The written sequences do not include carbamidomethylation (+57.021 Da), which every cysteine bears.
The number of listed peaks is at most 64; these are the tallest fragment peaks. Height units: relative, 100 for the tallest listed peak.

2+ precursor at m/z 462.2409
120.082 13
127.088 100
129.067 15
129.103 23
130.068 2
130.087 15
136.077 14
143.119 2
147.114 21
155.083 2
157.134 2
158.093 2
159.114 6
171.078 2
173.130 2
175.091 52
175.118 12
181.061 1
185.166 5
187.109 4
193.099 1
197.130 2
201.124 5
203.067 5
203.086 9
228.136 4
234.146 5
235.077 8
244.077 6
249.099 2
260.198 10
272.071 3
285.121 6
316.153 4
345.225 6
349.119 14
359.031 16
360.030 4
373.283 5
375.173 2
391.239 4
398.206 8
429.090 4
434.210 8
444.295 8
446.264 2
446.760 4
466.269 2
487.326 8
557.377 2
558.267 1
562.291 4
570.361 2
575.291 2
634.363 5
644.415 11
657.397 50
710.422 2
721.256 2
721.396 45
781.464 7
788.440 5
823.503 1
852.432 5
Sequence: AMSM(ox)NLLK (0.99)
PTMs: oxidation on M4
Elemental formula: C38H70N10O12S2
Theoretical neutral mass: 922.4616 Da
Intensity explained: 45%
Cleavages seen: 7 of 7
Fragment annotation: {"a2": 175.091, "y6-CH4SO": 657.397, "y6": 721.396, "y1-H2O": 129.103, "y1": 147.114, "y1-NH3": 130.087, "SM(ox)N internal": 349.119, "y2": 260.198, "b2": 203.086, "y4": 487.326, "y3": 373.283, "y5": 634.363, "y7": 852.432, "y7-CH4SO": 788.440, "M(ox)NL internal": 375.173, "y5-CH4SO": 570.361}

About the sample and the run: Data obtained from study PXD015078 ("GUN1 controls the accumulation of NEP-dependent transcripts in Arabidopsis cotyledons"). Taxon: Arabidopsis thaliana. Recorded for this sample: strain: Col-0; genotype: wild type; material: seedlings (cotyledons); treatment: lincomycin; time: 6 days after sowing; extract: soluble protein fraction. Cleavage enzyme: trypsin. Data acquired on Q Exactive.